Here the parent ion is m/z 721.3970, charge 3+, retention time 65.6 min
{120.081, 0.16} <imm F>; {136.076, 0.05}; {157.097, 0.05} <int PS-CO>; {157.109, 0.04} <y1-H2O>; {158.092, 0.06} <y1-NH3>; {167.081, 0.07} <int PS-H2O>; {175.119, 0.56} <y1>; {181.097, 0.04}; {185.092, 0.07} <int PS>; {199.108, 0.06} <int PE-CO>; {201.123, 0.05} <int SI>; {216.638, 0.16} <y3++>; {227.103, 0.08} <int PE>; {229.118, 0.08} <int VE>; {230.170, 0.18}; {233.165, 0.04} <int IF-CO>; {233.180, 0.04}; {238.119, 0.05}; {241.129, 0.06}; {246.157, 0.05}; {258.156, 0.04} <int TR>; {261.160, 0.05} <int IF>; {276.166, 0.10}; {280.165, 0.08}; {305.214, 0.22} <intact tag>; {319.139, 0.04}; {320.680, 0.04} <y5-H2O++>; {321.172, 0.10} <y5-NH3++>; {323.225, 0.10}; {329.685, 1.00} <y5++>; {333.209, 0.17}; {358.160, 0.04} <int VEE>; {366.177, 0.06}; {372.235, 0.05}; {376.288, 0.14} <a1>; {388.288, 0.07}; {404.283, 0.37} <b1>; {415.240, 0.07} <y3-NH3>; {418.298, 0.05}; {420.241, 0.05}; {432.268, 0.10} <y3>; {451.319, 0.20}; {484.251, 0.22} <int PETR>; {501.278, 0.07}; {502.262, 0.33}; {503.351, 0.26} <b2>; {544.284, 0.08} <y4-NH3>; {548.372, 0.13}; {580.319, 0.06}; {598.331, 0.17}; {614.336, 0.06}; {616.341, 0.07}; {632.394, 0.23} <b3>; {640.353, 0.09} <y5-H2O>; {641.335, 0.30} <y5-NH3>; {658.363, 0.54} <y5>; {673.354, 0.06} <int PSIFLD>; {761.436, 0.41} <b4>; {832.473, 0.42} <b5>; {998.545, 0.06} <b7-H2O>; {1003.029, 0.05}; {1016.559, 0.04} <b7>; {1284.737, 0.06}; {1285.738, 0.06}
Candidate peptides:
#1 [+304.2071]-VVEEAPSIFLDPETRR | 0.99
Mods: a TMTpro tag on the N-terminus
Chemical formula: C90[13C]7H157N23[15N]2O30
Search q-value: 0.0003
Order taken from the database: P6-S7, I8-D11, P12-E13, T14-R15

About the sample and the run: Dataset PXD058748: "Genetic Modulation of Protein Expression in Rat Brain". Species of origin: Rattus norvegicus. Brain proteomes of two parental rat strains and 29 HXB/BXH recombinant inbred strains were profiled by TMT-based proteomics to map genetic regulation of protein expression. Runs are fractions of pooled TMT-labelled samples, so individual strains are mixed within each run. Experimental condition: material: whole brain. Enzymatic digestion was performed using trypsin. Spectra were acquired by HCD fragmentation; the instrument was Orbitrap Fusion.